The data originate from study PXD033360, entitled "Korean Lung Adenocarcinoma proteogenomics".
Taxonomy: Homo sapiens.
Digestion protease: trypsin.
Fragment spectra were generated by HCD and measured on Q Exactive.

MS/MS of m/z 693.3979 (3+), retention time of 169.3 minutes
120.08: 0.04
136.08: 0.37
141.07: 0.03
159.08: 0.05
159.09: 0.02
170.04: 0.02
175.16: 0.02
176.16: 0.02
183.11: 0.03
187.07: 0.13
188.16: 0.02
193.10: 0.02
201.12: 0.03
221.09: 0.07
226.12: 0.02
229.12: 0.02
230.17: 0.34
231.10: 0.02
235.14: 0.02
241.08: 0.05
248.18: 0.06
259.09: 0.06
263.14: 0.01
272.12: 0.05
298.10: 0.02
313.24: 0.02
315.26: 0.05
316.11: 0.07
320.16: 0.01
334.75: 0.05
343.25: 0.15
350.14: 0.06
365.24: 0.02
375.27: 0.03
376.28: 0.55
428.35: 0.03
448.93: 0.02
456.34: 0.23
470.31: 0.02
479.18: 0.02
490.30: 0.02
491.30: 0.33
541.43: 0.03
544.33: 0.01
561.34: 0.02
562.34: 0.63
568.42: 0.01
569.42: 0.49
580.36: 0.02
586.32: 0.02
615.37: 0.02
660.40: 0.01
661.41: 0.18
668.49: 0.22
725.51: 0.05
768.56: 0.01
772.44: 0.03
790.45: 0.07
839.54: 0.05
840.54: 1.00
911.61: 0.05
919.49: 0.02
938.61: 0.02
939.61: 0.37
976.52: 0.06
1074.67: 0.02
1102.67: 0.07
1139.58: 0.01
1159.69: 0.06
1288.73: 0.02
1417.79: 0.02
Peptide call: [+229.1629]-LLLVGDVYGEEVADK[+229.1629] 0.99
Formula: C89[13C]8H158N18[15N]2O29
Calculated monoisotopic mass: 2077.1713 Da
Bonds covered: 14 of 14
From protein: Synaptojanin-2 (SYNJ2, O15056)
Protein positions: 483-497
Stretches of unproven order: none
Labelled peaks: [(840.54, "b6"), (562.34, "y3"), (376.28, "y1"), (569.42, "b3"), (136.08, "imm. Y"), (939.61, "b7"), (230.17, "cleaved tag"), (491.30, "y2"), (456.34, "b2"), (668.49, "b4"), (661.41, "y4"), (343.25, "b1"), (187.07, "internal-GE"), (316.11, "internal-GEE"), (790.45, "y5"), (1102.67, "b8"), (221.09, "internal-YG"), (976.52, "y7"), (350.14, "internal-YGE"), (1159.69, "b9"), (259.09, "internal-EE"), (911.61, "a7"), (241.08, "internal-EE-H2O"), (725.51, "b5"), (272.12, "internal-VGD"), (159.08, "internal-GE-CO"), (315.26, "a1"), (201.12, "internal-EV-CO"), (541.43, "a3"), (772.44, "y5-H2O"), (428.35, "a2"), (298.10, "internal-GEE-H2O"), (1288.73, "b10"), (919.49, "y6"), (235.14, "internal-VY-CO"), (479.18, "internal-YGEE"), (193.10, "internal-YG-CO"), (231.10, "internal-EE-CO"), (1074.67, "a8"), (1417.79, "b11"), (229.12, "internal-EV"), (544.33, "y3-H2O"), (1139.58, "y8"), (320.16, "internal-VYG"), (263.14, "internal-VY")]